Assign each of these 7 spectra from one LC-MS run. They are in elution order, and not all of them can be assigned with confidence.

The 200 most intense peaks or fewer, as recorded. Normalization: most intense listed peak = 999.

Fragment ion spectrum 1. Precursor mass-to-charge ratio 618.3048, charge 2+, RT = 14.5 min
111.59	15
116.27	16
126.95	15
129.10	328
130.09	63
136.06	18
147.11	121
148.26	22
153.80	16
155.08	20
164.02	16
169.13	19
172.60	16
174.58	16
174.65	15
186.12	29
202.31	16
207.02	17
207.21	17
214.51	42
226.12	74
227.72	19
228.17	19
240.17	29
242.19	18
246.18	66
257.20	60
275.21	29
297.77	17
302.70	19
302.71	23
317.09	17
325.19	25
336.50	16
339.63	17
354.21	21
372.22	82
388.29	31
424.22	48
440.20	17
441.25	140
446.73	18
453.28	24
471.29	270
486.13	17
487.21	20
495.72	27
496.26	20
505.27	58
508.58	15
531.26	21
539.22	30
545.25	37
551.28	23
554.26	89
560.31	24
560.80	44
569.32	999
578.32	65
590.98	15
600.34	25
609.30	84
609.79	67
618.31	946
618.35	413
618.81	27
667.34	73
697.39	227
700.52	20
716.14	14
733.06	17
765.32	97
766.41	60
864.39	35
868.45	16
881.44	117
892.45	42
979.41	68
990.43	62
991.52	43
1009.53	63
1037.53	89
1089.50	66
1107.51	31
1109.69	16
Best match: KKDS[+79.9663]PEPQVK - almost certain
Mods: phosphorylation on S4 | Bond coverage: 8 of 9 | Organism: Homo sapiens | Observed mass: 1234.595 Da | Order taken from the database: P7-Q8
Ions assigned:
* 147.11 = y1 +K
* 246.18 = y2 +V
* 471.29 = y4 +PQ
* 600.34 = y5 +E
* 697.39 = y6 +P
* 864.39 = y7 +S[+79.9663]
* 979.41 = y8 +D
* 1107.51 = y9 +K
* 554.26 = y9^2
* 257.20 = b2 +KK
* 372.22 = b3 +D
* 539.22 = b4 +S[+79.9663]
* 765.32 = b6 +PE
* 990.43 = b8 +PQ
* 495.72 = b8^2
* 1089.50 = b9 +V
* 545.25 = b9^2
* 129.10 = y1-18
* 130.09 = y1-17
* 228.17 = y2-18
* 453.28 = y4-18
* 766.41 = y7-98
* 881.44 = y8-98
* 1009.53 = y9-98
* 505.27 = y9-98^2
* 240.17 = b2-17
* 354.21 = b3-18
* 441.25 = b4-98
* 667.34 = b6-98
* 892.45 = b8-98
* 446.73 = b8-98^2
* 487.21 = b8-17^2
* 991.52 = b9-98
* 496.26 = b9-98^2
* 569.32 = precursor-98^2
* 609.30 = precursor-18^2
* 609.79 = precursor-17^2
* 618.31 = precursor^2
* 226.12 = int PQ
* 325.19 = int PQV
* 551.28 = int PEPQV
* 618.81 = precursor^2+i

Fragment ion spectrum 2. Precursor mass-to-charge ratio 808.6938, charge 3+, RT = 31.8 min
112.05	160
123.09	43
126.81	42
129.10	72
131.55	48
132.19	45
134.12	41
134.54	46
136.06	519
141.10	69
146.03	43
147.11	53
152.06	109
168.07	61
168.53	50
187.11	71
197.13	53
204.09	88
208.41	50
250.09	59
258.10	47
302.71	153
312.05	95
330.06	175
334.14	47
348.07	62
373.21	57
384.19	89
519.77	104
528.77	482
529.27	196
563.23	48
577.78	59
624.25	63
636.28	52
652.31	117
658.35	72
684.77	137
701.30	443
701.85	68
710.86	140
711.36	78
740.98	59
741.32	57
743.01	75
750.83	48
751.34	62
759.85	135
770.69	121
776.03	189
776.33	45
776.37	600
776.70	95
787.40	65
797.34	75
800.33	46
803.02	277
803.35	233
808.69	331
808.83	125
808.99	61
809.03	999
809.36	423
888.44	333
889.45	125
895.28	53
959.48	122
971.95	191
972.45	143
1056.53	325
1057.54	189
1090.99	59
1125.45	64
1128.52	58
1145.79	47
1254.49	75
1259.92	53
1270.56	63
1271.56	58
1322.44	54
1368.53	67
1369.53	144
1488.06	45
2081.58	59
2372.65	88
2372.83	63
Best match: VSQS[+79.9663]PSKDSEENPATEERPEK - highly likely
Mods: phosphorylation on S4 | Bond coverage: 11 of 20 | Organism: Homo sapiens | Observed mass: 2423.060 Da | Order taken from the database: V1-S2, Q3-S4, P5-E10, E17-R18, P19-E20
Ions assigned:
* 147.11 = y1 +K
* 373.21 = y3 +PE
* 658.35 = y5 +ER
* 787.40 = y6 +E
* 888.44 = y7 +T
* 959.48 = y8 +A
* 1056.53 = y9 +P
* 528.77 = y9^2
* 971.95 = y17^2
* 187.11 = b2 +VS
* 1125.45 = b10
* 563.23 = b10^2
* 1254.49 = b11 +E
* 1368.53 = b12 +N
* 684.77 = b12^2
* 129.10 = y1-18
* 519.77 = y9-18^2
* 384.19 = b4-98
* 776.33 = b7-18
* 1270.56 = b12-98
* 776.03 = precursor-98^3
* 803.02 = precursor-17^3
* 808.69 = precursor^3
* 529.27 = y9^2+i
* 803.35 = precursor-17^3+i
* 889.45 = y7+i
* 972.45 = y17^2+i
* 1057.54 = y9+i
* 1271.56 = b12-98+i

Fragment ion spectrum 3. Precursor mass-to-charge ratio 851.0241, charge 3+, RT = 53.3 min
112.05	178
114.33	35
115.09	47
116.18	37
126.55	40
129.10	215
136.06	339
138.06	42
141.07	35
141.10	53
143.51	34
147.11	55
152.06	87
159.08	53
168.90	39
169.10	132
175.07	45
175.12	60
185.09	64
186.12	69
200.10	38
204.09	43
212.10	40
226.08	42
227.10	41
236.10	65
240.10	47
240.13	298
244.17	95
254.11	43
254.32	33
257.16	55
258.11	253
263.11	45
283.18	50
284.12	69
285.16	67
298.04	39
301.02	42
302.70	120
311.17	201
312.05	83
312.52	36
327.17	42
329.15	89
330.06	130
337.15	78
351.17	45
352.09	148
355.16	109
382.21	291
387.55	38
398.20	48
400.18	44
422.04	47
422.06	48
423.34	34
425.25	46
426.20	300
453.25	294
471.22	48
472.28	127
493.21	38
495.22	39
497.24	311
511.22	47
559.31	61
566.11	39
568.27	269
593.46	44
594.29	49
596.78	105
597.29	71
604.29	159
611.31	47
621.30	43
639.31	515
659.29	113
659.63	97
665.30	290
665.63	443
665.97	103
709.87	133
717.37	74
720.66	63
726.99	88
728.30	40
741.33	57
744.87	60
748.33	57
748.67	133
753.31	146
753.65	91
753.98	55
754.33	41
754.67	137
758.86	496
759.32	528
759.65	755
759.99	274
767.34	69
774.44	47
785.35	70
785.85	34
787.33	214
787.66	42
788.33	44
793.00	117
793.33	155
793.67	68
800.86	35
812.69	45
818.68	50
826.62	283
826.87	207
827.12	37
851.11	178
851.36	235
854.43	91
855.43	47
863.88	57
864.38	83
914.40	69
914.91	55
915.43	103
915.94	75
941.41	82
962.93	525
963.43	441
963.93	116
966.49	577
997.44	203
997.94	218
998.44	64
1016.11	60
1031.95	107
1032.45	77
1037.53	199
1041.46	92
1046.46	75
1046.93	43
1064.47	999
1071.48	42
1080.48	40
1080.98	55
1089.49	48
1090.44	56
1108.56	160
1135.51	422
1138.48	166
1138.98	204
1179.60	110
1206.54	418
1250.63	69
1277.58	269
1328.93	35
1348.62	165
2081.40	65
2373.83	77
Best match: SSTPSS[+79.9663]PTGTSSSDSGGHHIGWGER - highly likely
Mods: phosphorylation on S6 | Bond coverage: 11 of 24 | Organism: Homo sapiens | Observed mass: 2550.050 Da | Order taken from the database: P4-S6, G9-S11, S12-D14, S15-H18, G21-E24
Ions assigned:
* 175.12 = y1 +R
* 604.29 = y5
* 717.37 = y6 +I
* 854.43 = y7 +H
* 596.78 = y11^2
* 741.33 = y14^2 +SSD
* 863.88 = y17^2 +GTS
* 914.40 = y18^2 +T
* 962.93 = y19^2 +P
* 1138.48 = y22^2 +PSS[+79.9663]
* 759.32 = y22^3
* 793.00 = y23^3 +T
* 175.07 = b2 +SS
* 997.44 = y20-98^2
* 1089.49 = y22-98^2
* 258.11 = b3-18
* 355.16 = b4-18
* 597.29 = y11^2+i
* 759.65 = y22^3+i
* 759.99 = y22^3+2i
* 793.33 = y23^3+i
* 793.67 = y23^3+2i
* 855.43 = y7+i
* 864.38 = y17^2+i
* 914.91 = y18^2+i
* 963.43 = y19^2+i
* 963.93 = y19^2+2i
* 997.94 = y20-98^2+i
* 998.44 = y20-98^2+2i
* 1138.98 = y22^2+i

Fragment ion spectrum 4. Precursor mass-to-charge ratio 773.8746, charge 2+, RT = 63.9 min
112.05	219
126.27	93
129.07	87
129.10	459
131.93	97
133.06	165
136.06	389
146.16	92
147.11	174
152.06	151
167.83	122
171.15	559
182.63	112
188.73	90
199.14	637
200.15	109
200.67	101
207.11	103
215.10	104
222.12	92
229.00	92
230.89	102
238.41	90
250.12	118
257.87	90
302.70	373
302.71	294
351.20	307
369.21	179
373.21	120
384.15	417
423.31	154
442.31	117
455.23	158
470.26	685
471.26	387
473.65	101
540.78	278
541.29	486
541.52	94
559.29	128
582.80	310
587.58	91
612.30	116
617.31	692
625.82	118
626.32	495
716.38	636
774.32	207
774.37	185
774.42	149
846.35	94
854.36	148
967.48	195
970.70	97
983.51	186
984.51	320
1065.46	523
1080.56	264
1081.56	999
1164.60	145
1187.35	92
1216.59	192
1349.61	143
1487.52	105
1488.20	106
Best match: VVST[+79.9663]PPSVTEPPEK - more likely than not; alternatively VVS[+79.9663]TPPSVTEPPEK - less likely
Localization is not certain.
Organism: Homo sapiens | Observed mass: 1545.735 Da
Ions assigned for the leading candidate:
* 147.11 = y1 +K
* 373.21 = y3 +PE
* 470.26 = y4 +P
* 983.51 = y9
* 1080.56 = y10 +P
* 540.78 = y10^2
* 199.14 = b2 +VV
* 129.10 = y1-18
* 625.82 = y12-98^2
* 369.21 = b4-98
* 171.15 = a2
* 200.15 = b2+i
* 471.26 = y4+i

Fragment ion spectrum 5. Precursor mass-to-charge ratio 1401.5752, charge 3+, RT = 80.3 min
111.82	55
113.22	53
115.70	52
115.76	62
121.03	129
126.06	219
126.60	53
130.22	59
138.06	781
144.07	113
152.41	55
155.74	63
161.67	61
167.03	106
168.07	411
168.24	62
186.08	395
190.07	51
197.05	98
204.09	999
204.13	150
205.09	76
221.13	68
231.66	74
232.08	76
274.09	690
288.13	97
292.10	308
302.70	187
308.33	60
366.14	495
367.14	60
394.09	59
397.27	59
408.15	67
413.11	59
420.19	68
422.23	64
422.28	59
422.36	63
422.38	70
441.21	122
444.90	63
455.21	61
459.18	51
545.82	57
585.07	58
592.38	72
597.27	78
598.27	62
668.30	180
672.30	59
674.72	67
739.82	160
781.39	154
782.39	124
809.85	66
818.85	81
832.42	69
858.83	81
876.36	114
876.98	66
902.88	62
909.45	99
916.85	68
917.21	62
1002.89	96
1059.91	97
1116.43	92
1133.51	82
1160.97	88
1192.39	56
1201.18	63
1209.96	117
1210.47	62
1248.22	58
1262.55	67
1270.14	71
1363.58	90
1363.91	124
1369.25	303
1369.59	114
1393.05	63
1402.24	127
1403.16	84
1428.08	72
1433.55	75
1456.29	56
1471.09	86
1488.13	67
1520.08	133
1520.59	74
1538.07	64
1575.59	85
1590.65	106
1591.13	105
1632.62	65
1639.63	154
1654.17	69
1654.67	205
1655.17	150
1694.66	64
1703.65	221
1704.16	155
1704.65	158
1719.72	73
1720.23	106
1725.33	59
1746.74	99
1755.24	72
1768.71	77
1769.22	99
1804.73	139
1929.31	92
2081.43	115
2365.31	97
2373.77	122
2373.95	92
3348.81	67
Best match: FTGYQAIQQQSSSETEGEGGNTADAS[+79.9663]SEEEGDRVEEDGK - more likely than not; alternatively FTGYQAIQQQSSSETEGEGGNTADASS[+79.9663]EEEGDRVEEDGK - less likely
Localization is not certain.
Organism: Homo sapiens | Observed mass: 4201.704 Da
Ions assigned for the leading candidate:
* 204.13 = y2 +GK
* 832.42 = y7
* 1133.51 = y10 +EGD
* 1262.55 = y11 +E
* 739.82 = y13^2 +SE
* 858.83 = y15^2 +AS[+79.9663]
* 1116.43 = y21^2
* 597.27 = b5
* 668.30 = b6 +A
* 781.39 = b7 +I
* 909.45 = b8 +Q
* 809.85 = y15-98^2
* 902.88 = y17-98^2
* 288.13 = b3-18
* 221.13 = a2
* 598.27 = b5+i
* 782.39 = b7+i

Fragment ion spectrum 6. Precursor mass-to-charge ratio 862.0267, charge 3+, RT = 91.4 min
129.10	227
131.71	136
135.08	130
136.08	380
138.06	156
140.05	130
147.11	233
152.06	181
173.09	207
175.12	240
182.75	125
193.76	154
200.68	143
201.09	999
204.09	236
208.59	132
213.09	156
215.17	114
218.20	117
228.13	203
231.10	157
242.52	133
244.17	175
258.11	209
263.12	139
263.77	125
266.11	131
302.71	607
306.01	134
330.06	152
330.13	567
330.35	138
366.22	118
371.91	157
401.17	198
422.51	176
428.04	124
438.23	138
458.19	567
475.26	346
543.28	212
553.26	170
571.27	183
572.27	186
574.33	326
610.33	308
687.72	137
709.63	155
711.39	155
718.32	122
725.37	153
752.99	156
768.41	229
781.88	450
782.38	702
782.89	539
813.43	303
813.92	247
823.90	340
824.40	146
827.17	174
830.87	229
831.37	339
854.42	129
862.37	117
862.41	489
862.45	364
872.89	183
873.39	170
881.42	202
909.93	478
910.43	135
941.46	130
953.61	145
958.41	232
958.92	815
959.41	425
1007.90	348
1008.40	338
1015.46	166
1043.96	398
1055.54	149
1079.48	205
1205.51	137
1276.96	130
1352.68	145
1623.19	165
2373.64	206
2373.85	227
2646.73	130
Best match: AEEAGIGDT[+79.9663]PS[+79.9663]LEDEAAGHVTQAR - highly likely
Mods: phosphorylation on T9 and phosphorylation on S11 | Bond coverage: 11 of 23 | Observed mass: 2583.058 Da | Order taken from the database: A1-E2, G7-T9, P10-A17, T21-A23
Ions assigned:
* 175.12 = y1 +R
* 475.26 = y4 +TQA
* 574.33 = y5 +V
* 711.39 = y6 +H
* 768.41 = y7 +G
* 830.87 = y15^2
* 201.09 = b2 +AE
* 330.13 = b3 +E
* 401.17 = b4 +A
* 458.19 = b5 +G
* 571.27 = b6 +I
* 781.88 = y15-98^2
* 958.41 = y18-98^2
* 553.26 = b6-18
* 173.09 = a2
* 543.28 = a6
* 228.13 = int GIG
* 258.11 = int EAG
* 782.38 = y15-98^2+i
* 782.89 = y15-98^2+2i
* 831.37 = y15^2+i

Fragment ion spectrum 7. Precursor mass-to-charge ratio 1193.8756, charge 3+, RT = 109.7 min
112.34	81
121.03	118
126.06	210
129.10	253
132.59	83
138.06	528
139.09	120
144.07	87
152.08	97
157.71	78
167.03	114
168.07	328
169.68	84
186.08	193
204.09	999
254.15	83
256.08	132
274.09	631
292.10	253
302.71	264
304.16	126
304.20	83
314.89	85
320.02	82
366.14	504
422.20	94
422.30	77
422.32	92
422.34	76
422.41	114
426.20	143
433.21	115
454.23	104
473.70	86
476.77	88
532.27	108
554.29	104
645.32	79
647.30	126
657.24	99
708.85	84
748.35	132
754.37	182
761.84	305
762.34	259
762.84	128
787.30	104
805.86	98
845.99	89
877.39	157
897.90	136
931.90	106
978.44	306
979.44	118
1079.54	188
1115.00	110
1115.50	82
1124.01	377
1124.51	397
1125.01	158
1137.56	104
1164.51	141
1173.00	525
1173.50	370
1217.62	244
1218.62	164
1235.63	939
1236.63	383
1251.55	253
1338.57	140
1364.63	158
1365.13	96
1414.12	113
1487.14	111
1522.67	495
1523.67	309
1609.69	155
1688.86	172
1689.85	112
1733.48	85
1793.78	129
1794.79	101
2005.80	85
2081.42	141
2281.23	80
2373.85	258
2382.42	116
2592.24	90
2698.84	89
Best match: EAKPGAAEPEVGVPSSLS[+79.9663]PSSPSSSWTETDVEER - highly likely
Mods: phosphorylation on S18 | Bond coverage: 17 of 33 | Organism: Homo sapiens | Observed mass: 3578.605 Da | Order taken from the database: E1-A6, A7-E8, P9-V11, G12-V13, P14-S18, P19-S20, P22-S23, E33-R34
Ions assigned:
* 304.16 = y2 +ER
* 433.21 = y3 +E
* 532.27 = y4 +V
* 647.30 = y5 +D
* 748.35 = y6 +T
* 877.39 = y7 +E
* 978.44 = y8 +T
* 1164.51 = y9 +W
* 1251.55 = y10 +S
* 1338.57 = y11 +S
* 1522.67 = y13 +PS
* 761.84 = y13^2
* 1609.69 = y14 +S
* 1793.78 = y16 +PS
* 1173.00 = y21^2
* 554.29 = b6
* 754.37 = b8 +AE
* 1079.54 = b11 +PEV
* 1235.63 = b13 +GV
* 931.90 = y17-98^2
* 1124.01 = y21-98^2
* 1364.63 = y26-98^2
* 1217.62 = b13-18
* 1688.86 = b18-98
* 426.20 = int PGAAE
* 762.34 = y13^2+i
* 762.84 = y13^2+2i
* 979.44 = y8+i
* 1124.51 = y21-98^2+i
* 1125.01 = y21-98^2+2i
* 1173.50 = y21^2+i
* 1218.62 = b13-18+i
* 1236.63 = b13+i
* 1365.13 = y26-98^2+i
* 1523.67 = y13+i
* 1689.85 = b18-98+i
* 1794.79 = y16+i

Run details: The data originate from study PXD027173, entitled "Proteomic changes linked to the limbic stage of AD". The analysed material came from Homo sapiens. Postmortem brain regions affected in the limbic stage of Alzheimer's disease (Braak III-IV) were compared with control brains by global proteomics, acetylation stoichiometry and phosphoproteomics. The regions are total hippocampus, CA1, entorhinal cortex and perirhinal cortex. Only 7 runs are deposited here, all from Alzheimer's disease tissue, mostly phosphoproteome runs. Experimental condition: material: brain tissue, hippocampal formation; clinical group: Alzheimer's disease (Braak stage III-IV); extract: Fe(III)-IMAC phosphopeptide enrichment. enzyme=trypsin. Precursors were fragmented using HCD; instrument: Q Exactive HF.